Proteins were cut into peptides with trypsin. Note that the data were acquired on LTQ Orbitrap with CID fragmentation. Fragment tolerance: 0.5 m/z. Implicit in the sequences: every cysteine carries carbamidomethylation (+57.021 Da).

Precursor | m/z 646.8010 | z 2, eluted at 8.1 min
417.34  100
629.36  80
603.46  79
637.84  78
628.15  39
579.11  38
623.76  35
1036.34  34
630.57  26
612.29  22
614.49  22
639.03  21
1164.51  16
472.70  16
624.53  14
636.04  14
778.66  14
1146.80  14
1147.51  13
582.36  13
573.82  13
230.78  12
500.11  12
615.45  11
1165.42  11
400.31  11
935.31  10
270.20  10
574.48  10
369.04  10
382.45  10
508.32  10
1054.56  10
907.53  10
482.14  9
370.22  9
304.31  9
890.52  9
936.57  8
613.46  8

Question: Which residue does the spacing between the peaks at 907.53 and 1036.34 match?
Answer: With a residue mass of 129.04, glutamate (E) matches the gap of 128.81.

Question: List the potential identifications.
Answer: KQEQEAAMSDR
Match probability: 99%

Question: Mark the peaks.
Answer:
ion	m/z
p-H2O^2	637.84
y5	579.11
y9	1036.34
y10	1164.51
y10 iso1	1165.42
b3-NH3	369.04
y4	508.32
y8	907.53

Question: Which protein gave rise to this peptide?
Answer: Peptidoglycan DD-metalloendopeptidase family protein (LNN31_04940, A0ABY6HHM0, Acetobacterium wieringae), residues 103 to 113; it is shared, with other genes numbering 2.

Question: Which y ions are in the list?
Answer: y4, y5, y8, y9 and y10.

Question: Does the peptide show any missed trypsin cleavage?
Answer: 1 altogether: after K1.

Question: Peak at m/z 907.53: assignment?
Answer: m/z 907.53 is labelled y8, which refers to the last 8 residues (QEAAMSDR), charge 1+.